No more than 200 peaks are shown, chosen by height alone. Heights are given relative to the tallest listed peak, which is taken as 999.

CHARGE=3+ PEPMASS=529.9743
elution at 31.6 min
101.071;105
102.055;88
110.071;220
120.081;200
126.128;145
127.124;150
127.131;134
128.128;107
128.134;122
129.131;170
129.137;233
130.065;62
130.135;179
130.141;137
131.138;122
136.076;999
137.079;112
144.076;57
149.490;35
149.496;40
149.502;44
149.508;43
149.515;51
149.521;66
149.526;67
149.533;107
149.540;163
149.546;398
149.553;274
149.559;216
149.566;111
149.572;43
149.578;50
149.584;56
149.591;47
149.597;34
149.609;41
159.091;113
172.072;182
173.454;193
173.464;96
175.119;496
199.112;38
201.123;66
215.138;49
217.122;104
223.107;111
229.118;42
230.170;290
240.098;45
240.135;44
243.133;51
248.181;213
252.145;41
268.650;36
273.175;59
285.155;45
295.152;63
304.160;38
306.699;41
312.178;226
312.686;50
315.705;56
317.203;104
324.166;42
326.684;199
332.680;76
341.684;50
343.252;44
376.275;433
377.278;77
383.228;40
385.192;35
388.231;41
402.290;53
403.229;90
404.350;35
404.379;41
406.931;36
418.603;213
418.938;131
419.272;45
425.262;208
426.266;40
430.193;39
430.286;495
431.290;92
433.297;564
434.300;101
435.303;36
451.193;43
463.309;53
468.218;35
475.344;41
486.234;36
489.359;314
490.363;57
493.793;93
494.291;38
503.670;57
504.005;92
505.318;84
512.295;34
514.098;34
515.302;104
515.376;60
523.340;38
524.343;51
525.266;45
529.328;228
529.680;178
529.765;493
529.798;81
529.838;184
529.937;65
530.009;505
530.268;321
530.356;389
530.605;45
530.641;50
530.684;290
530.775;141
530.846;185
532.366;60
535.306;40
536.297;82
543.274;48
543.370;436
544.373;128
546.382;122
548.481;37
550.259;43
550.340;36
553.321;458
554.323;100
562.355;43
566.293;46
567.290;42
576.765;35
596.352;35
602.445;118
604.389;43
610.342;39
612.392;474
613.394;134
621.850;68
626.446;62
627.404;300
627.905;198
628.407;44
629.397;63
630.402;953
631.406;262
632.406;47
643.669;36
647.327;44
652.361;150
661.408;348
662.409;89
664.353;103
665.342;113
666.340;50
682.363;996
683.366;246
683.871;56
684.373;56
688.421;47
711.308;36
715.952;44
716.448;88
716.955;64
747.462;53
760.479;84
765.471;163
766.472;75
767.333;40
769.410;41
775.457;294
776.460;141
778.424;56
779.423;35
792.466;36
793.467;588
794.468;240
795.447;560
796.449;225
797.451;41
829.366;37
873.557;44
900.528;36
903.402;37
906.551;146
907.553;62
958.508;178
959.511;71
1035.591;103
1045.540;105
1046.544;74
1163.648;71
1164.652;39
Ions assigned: 101.071 [immonium Q] | 102.055 [immonium E] | 110.071 [immonium H] | 126.128 [tag reporter] | 127.124 [tag reporter] | 127.131 [tag reporter] | 128.128 [tag reporter] | 128.134 [tag reporter] | 129.131 [tag reporter] | 129.137 [tag reporter] | 130.135 [tag reporter] | 130.141 [tag reporter] | 131.138 [tag reporter] | 136.076 [immonium Y] | 137.079 [immonium Y isotope] | 175.119 [y1] | 201.123 [IS internal] | 215.138 [LE-28 internal] | 230.170 [intact tag] | 243.133 [LE internal] | 268.650 [y4-17^2] | 295.152 [y2-17] | 312.178 [y2] | 317.203 [b1] | 332.680 [y5-18^2] | 341.684 [y5^2] | 402.290 [a2] | 425.262 [y3] | 426.266 [y3 isotope] | 430.286 [b2] | 431.290 [b2 isotope] | 515.376 [a3] | 535.306 [y4-18] | 536.297 [y4-17] | 543.370 [b3] | 544.373 [b3 isotope] | 553.321 [y4] | 554.323 [y4 isotope] | 612.392 [b4-18] | 613.394 [b4-18 isotope] | 630.402 [b4] | 631.406 [b4 isotope] | 632.406 [b4 2nd isotope] | 664.353 [y5-18] | 665.342 [y5-17] | 666.340 [y5-17 isotope] | 682.363 [y5] | 683.366 [y5 isotope] | 684.373 [y5 2nd isotope] | 765.471 [a5] | 766.472 [a5 isotope] | 775.457 [b5-18] | 776.460 [b5-18 isotope] | 778.424 [y6-17] | 779.423 [y6-17 isotope] | 793.467 [b5] | 794.468 [b5 isotope] | 795.447 [y6] | 796.449 [y6 isotope] | 797.451 [y6 2nd isotope] | 906.551 [b6] | 907.553 [b6 isotope] | 958.508 [y7] | 959.511 [y7 isotope] | 1035.591 [b7] | 1045.540 [y8] | 1046.544 [y8 isotope] | 1163.648 [b8] | 1164.652 [b8 isotope]
Ranked matches:
  [+229.1629]-SLISYLEQIHR [99%]
Molecular formula: C69[13C]4H119N18[15N]O20
Calculated mass: 1586.8983 Da
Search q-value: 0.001
Protein's organism: Homo sapiens
Cleavage: one end was not made by the enzyme

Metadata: The sample was obtained from Homo sapiens. The sample: material: sperm from semen; clinical group: normal. The peptides result from digestion with trypsin. Fragmentation by HCD; spectra measured on Orbitrap Fusion.